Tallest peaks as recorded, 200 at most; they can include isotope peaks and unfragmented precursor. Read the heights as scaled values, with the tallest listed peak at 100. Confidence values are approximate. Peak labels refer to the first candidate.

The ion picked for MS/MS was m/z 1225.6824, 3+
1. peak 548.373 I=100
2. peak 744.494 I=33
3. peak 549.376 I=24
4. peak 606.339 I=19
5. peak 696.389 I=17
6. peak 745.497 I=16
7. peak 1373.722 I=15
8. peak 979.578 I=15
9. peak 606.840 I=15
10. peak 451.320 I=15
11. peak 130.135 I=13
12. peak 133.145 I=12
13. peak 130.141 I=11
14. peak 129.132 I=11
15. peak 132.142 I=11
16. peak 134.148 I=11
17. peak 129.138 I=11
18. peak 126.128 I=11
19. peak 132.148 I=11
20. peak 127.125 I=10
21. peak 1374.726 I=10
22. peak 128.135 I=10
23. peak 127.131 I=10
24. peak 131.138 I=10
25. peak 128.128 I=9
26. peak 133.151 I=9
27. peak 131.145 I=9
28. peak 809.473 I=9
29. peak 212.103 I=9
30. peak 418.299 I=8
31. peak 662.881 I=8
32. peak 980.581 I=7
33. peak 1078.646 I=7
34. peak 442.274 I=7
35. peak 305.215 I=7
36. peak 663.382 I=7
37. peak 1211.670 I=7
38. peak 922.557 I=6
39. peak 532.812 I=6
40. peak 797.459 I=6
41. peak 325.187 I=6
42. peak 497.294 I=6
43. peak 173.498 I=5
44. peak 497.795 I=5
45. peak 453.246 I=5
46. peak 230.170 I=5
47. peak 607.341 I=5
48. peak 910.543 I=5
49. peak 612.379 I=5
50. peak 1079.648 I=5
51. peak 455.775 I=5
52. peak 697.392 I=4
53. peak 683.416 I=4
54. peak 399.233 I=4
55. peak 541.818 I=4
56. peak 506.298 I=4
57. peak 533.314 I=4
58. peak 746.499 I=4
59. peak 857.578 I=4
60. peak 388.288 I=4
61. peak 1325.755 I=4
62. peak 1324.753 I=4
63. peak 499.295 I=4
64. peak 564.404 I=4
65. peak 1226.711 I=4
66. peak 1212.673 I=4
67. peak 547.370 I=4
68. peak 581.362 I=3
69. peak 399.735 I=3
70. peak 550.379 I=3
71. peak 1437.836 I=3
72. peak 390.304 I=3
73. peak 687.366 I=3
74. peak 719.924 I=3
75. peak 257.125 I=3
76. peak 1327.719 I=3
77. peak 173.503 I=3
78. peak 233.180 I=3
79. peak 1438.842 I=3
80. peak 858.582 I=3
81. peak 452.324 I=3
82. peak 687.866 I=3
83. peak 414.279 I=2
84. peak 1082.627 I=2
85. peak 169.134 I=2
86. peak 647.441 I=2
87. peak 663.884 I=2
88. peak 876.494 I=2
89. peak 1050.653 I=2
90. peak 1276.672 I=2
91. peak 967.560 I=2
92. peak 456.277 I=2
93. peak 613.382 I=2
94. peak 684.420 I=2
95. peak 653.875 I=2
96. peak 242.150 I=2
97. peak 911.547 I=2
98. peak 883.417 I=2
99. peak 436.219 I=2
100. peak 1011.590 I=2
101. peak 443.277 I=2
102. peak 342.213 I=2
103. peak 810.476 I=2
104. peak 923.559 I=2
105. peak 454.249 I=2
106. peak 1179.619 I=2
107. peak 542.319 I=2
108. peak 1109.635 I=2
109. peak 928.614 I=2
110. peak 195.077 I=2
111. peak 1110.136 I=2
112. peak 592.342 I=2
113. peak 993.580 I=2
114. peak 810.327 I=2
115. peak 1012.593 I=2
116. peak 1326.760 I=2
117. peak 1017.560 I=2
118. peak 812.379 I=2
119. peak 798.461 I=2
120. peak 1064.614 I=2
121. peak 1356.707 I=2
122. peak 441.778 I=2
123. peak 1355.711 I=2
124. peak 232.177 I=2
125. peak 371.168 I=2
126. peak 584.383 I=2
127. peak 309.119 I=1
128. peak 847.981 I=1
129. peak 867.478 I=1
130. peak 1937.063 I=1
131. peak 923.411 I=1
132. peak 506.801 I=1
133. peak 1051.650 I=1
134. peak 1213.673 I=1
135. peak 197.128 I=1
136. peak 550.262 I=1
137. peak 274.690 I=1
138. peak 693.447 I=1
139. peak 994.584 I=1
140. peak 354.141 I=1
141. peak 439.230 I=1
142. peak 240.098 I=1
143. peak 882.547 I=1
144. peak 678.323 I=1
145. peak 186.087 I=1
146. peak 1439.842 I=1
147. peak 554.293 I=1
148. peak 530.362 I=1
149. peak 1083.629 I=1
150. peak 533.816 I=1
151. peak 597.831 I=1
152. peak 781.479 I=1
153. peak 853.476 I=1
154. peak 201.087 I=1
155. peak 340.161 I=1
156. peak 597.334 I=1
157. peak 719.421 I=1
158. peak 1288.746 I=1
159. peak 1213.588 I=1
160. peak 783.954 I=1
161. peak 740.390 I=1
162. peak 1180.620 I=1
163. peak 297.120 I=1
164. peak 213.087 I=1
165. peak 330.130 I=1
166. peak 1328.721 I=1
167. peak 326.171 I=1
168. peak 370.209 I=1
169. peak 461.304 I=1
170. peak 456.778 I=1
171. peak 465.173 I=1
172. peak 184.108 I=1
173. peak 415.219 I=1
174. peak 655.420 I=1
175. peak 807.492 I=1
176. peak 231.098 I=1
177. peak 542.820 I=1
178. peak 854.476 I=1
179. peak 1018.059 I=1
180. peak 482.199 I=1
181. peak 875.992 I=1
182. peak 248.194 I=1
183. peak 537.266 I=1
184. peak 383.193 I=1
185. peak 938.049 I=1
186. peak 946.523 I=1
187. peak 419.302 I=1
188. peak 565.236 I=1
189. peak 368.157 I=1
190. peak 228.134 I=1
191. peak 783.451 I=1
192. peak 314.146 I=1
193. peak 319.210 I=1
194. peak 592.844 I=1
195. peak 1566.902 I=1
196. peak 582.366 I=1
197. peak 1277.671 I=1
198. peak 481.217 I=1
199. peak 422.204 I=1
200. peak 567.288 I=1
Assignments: 451.320 y_1; 548.373 y_2; 274.690 y_2++; 647.441 y_3; 744.494 y_4; 857.578 y_5; 928.614 y_6; 442.274 b_1; 499.295 b_2; 612.379 b_3; 683.416 b_4; 342.213 b_4++; 797.459 b_5; 399.233 b_5++; 910.543 b_6; 455.775 b_6++; 1011.590 b_7; 506.298 b_7++; 1082.627 b_8; 541.818 b_8++; 1211.670 b_9; 606.339 b_9++; 1324.753 b_10; 662.881 b_10++; 1437.836 b_11; 719.421 b_11++; 783.451 b_12++; 875.992 b_14++; 530.362 y_2-H2O; 993.580 b_7-H2O; 497.294 b_7-H2O++; 1064.614 b_8-H2O; 532.812 b_8-H2O++; 597.334 b_9-H2O++; 597.831 b_9-NH3++; 653.875 b_10-H2O++; 867.478 b_14-NH3++; 414.279 a_1; 584.383 a_3; 655.420 a_4; 882.547 a_6; 169.134 int PV-CO; 184.108 int NP-CO; 186.087 int AN; 197.128 int PV; 201.087 int AE; 212.103 int NP; 213.087 int TE-H2O; 228.134 int NL; 231.098 int TE; 242.150 int LQ; 257.125 int QQ; 314.146 int QQG; 325.187 int PNL; 330.130 int EEA; 340.161 int GANP; 370.209 int LQQ; 371.168 int QGAN; 415.219 int LTAE; 439.230 int NPNL; 453.246 int PNLQ; 554.293 int PNLQT; 305.215 whole tag; 126.128 reporter ion; 127.125 reporter ion; 127.131 reporter ion; 128.128 reporter ion; 128.135 reporter ion; 129.132 reporter ion; 129.138 reporter ion; 130.135 reporter ion; 130.141 reporter ion; 131.138 reporter ion; 131.145 reporter ion; 132.142 reporter ion; 132.148 reporter ion; 133.145 reporter ion; 133.151 reporter ion; 134.148 reporter ion; 399.735 b_5++ isotope; 443.277 b_1 isotope; 452.324 y_1 isotope; 454.249 int PNLQ isotope; 456.277 b_6++ isotope; 456.778 b_6++ 2nd isotope; 497.795 b_7-H2O++ isotope; 506.801 b_7++ isotope; 533.314 b_8-H2O++ isotope; 533.816 b_8-H2O++ 2nd isotope; 542.319 b_8++ isotope; 542.820 b_8++ 2nd isotope; 549.376 y_2 isotope; 550.379 y_2 2nd isotope; 606.840 b_9++ isotope; 607.341 b_9++ 2nd isotope; 613.382 b_3 isotope; 663.382 b_10++ isotope; 663.884 b_10++ 2nd isotope; 684.420 b_4 isotope; 745.497 y_4 isotope; 746.499 y_4 2nd isotope; 783.954 b_12++ isotope; 798.461 b_5 isotope; 858.582 y_5 isotope; 911.547 b_6 isotope; 994.584 b_7-H2O isotope; 1012.593 b_7 isotope; 1083.629 b_8 isotope; 1212.673 b_9 isotope; 1213.673 b_9 2nd isotope; 1325.755 b_10 isotope; 1326.760 b_10 2nd isotope; 1438.842 b_11 isotope; 1439.842 b_11 2nd isotope
Suggested sequence: [TMTpro]-HGLANLTAELLQQGANPNLQTEEALPVPK[TMTpro]
Posterior probability: 0.99
Chemical formula: C150[13C]14H270N40[15N]4O50; Calculated mass: 3674.0289 Da; Precursor error: -0.9 ppm; Share of listed intensity explained: 73%; Bonds covered: 19 of 28; Order not fixed by the main ion series: Q13-G14, A15-E23

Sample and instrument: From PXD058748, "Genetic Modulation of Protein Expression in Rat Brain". The material is from Rattus norvegicus. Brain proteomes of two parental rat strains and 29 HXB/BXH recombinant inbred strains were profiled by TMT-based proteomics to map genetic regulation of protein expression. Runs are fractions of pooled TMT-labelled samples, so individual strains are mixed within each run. Conditions of this sample: material: whole brain. The proteins had been digested by trypsin. Instrument used: Orbitrap Fusion. Fragmentation used: HCD.